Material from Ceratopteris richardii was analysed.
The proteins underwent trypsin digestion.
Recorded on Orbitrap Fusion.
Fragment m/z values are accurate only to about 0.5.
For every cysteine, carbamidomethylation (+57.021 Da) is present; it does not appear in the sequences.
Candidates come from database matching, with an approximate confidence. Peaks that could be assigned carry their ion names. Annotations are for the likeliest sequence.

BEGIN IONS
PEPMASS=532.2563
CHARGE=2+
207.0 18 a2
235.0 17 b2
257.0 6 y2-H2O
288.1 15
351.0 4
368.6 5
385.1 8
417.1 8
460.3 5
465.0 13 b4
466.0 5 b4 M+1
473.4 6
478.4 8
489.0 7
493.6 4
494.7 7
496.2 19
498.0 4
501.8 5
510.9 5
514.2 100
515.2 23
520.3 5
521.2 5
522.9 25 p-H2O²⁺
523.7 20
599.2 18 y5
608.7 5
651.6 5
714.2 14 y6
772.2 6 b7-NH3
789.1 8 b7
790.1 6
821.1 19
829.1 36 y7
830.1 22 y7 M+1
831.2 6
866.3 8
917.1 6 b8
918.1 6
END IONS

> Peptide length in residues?
It has 9 residues.

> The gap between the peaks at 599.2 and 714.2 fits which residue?
The interval measures 115.0 and matches aspartate (D), residue mass 115.0.

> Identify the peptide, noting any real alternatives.
#1 SFDDPQVQK, 99%

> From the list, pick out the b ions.
b2, b4, b7 and b8.

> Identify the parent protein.
Uncharacterized protein (KP509_08G030000, A0A8T2UF86), residues 139 to 147.